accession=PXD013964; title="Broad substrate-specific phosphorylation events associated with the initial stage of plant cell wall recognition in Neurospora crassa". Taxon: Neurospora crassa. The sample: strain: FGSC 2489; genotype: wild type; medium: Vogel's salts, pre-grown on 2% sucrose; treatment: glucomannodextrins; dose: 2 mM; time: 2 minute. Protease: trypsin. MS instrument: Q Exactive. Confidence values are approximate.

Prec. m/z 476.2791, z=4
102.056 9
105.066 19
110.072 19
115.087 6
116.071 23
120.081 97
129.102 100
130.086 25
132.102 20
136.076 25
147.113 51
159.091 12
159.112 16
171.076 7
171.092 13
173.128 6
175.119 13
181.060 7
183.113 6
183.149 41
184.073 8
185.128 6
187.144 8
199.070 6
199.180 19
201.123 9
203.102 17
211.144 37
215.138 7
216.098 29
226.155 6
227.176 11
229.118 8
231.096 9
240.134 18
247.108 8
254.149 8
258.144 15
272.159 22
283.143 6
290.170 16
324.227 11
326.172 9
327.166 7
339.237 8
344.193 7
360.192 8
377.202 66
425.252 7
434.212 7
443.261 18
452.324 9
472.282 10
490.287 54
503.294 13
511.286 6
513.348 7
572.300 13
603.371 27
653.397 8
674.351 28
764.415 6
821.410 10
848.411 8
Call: SQKVEFEKPLILLSE[+14.0157]K - 0.90
Monoisotopic mass: 1901.0874 Da
Matched intensity: 72%
Bond coverage: 12 of 15
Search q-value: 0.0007
Protein: Heat shock protein 60 (hsp60, Q1K566)
Ion assignments: 129.102 = y1-H2O | 120.081 = imm F | 377.202 = y3 | 490.287 = y4 | 147.113 = y1 | 183.149 = PL-CO internal | 211.144 = PL internal | 216.098 = b2 | 603.371 = y5 | 130.086 = y1-NH3 | 272.159 = y2-H2O | 199.180 = LI-CO internal | 240.134 = EK-H2O internal | 443.261 = b4 | 203.102 = SE[+14.0157]-CO internal | 290.170 = y2 | 258.144 = EK internal | 572.300 = b5 | 227.176 = LI internal | 324.227 = PLI internal | 472.282 = y4-H2O | 452.324 = KPLI internal | 102.056 = imm E | 231.096 = SE[+14.0157] internal | 201.123 = LS internal | 326.172 = b8^3+ | 360.192 = b6^2+ | 848.411 = b7 | 339.237 = KPL internal | 229.118 = VE internal | 425.252 = b4-H2O | 344.193 = b3 | 327.166 = b3-NH3 | 226.155 = KP internal | 199.070 = b2-NH3 | 173.128 = LS-CO internal | 183.113 = LS-H2O internal